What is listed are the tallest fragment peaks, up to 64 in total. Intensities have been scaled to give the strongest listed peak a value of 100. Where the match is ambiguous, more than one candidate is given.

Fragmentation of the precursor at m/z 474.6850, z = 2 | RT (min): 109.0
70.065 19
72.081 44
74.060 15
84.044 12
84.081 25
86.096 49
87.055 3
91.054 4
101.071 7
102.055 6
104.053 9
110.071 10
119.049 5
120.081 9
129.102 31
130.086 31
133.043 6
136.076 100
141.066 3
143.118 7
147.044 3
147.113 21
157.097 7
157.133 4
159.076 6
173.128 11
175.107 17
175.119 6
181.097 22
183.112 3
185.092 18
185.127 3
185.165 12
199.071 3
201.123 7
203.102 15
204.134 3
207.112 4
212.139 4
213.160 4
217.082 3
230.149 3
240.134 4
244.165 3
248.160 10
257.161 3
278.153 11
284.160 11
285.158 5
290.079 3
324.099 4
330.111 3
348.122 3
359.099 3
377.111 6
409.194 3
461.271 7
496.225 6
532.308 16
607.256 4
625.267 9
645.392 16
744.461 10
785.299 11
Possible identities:
- YC[+57.0215]ESMMK (prob. 99%)
Theoretical neutral mass: 947.3551 Da
Precursor mass error: +0.4 ppm
Matched intensity: 42%
Backbone bonds with an ion: 6 of 6
Neutral mass: 947.355 Da
Peak assignments:
84.044,immonium E-H2O
84.081,immonium K-NH3
102.055,immonium E
104.053,immonium M
129.102,y1-H2O
130.086,y1-NH3
133.043,immonium C(cam)
136.076,immonium Y
147.113,y1
278.153,y2
324.099,b2
330.111,int. ESM-H2O
348.122,int. ESM
359.099,int. C[+57.0215]ES-H2O
377.111,int. C[+57.0215]ES
409.194,y3
496.225,y4
607.256,y5-H2O
625.267,y5
785.299,y6

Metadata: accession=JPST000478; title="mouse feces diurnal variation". Experimental condition: organism: Mus musculus; material: feces. Cleavage enzyme: trypsin. Mass spectrometer: Q Exactive.